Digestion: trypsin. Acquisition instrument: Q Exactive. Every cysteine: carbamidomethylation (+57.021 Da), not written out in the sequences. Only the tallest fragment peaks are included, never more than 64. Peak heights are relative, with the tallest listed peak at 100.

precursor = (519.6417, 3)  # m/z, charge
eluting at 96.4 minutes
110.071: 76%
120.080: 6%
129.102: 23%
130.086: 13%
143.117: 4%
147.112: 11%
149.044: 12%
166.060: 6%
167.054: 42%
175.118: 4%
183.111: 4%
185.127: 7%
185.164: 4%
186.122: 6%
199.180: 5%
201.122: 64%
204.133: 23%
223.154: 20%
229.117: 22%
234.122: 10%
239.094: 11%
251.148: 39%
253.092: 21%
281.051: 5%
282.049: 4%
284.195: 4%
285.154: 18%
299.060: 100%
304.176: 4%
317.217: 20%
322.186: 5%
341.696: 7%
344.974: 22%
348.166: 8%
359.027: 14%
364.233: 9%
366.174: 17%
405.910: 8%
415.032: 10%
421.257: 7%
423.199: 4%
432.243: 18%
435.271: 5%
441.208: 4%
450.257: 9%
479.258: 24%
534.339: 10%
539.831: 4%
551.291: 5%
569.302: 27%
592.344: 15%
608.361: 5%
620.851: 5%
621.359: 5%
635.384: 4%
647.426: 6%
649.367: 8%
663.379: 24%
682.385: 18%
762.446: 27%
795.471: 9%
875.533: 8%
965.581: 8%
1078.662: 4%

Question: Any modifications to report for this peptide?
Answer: No, none.

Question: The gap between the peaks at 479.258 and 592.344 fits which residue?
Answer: With a residue mass of 113.084, leucine or isoleucine (L/I) matches the gap of 113.086.

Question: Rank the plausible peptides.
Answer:
* DLLHLAVLLHDLGK, probability 0.99

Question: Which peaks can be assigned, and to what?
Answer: 110.071 [immonium H], 129.102 [y1-H2O], 130.086 [y1-NH3], 147.112 [y1], 185.127 [LA internal], 186.122 [y2-H2O], 201.122 [a2], 204.133 [y2], 223.154 [LH-CO internal], 229.117 [b2], 251.148 [LH internal], 253.092 [HD internal], 284.195 [LAV internal], 285.154 [y5^2], 317.217 [y3], 322.186 [HLA internal], 341.696 [y6^2], 364.233 [LLH internal], 366.174 [LHD internal], 405.910 [y11^3], 421.257 [HLAV internal], 423.199 [HDLG internal], 432.243 [y4], 435.271 [LHLA internal], 479.258 [b4], 539.831 [y10^2], 551.291 [y5-H2O], 569.302 [y5], 592.344 [b5], 608.361 [y11^2], 620.851 [b11^2], 621.359 [b11^2+i], 635.384 [a6], 663.379 [b6], 682.385 [y6], 762.446 [b7], 795.471 [y7], 875.533 [b8], 965.581 [y9], 1078.662 [y10]